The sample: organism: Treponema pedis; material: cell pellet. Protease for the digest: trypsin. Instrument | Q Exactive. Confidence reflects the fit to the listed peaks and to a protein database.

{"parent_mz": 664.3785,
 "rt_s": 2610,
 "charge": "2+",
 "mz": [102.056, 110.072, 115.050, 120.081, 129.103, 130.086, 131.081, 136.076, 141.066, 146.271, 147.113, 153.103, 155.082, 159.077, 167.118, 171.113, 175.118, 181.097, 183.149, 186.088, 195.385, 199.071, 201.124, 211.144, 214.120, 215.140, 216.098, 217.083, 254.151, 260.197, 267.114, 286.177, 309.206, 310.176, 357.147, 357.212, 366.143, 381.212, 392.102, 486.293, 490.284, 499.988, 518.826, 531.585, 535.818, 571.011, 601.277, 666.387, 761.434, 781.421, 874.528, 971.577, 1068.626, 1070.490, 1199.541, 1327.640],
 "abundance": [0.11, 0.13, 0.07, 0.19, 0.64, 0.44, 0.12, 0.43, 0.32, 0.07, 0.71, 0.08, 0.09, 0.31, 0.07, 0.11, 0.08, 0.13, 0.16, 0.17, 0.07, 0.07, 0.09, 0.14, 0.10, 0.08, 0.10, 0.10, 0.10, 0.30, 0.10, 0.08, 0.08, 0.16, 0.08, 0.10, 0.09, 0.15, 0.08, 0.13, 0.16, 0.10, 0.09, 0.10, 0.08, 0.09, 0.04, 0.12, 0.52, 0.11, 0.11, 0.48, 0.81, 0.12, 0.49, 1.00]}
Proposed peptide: TGTPPITGITEIK, probability 99%
Precursor error: +2.2 ppm | Explained intensity: 47% | Bonds covered: 8 of 12 | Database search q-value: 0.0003 | Measured neutral mass: 1326.742 Da
Matched peaks: 102.06 (imm E); 129.10 (y1-H2O); 130.09 (y1-NH3); 131.08 (a2); 141.07 (b2-H2O); 147.11 (y1); 159.08 (b2); 260.20 (y2); 486.29 (y9++); 490.28 (y4); 761.43 (y7); 874.53 (y8); 971.58 (y9); 1068.63 (y10)